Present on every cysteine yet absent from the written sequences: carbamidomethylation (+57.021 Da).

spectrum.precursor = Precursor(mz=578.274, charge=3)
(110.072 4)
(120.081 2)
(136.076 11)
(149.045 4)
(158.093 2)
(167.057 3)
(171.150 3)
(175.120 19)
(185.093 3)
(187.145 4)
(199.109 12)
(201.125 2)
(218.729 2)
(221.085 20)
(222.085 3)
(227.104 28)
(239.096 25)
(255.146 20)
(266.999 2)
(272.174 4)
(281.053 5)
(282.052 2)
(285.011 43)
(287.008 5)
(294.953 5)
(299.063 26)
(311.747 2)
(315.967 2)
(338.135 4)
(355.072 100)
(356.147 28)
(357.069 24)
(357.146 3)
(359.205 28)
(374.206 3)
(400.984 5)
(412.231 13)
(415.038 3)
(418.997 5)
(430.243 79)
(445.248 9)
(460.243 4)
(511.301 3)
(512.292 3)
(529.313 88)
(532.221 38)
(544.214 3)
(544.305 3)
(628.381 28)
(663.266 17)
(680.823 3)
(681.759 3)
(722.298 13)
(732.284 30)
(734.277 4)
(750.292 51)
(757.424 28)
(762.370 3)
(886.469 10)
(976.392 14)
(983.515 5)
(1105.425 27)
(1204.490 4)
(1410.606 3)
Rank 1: REMDMSPEEVVASPR - almost certain, 99%
Explained intensity: 63%
Backbone bonds with an ion: 11 of 14
Protein match: E3 ubiquitin-protein ligase TRIM32 (TRIM32, Q13049)
Protein positions: 323-337
Neutral mass: 1731.800 Da
Fragment matches: y1-NH3 158.09; y1 175.12; int SP 185.09; int PE-CO 199.11; int PE 227.10; y2-NH3 255.15; y2 272.17; int PEE-H2O 338.14; int PEE 356.15; y3 359.21; y4-H2O 412.23; y4 430.24; y5-H2O 511.30; y5 529.31; b4 532.22; b9-H2O²⁺ 544.21; y6 628.38; b5 663.27; a6 722.30; b6-H2O 732.28; b6 750.29; y7 757.42; y8 886.47; b8 976.39; y9 983.52; b9 1105.43

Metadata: The sample originates from Homo sapiens. Acquired with HCD fragmentation.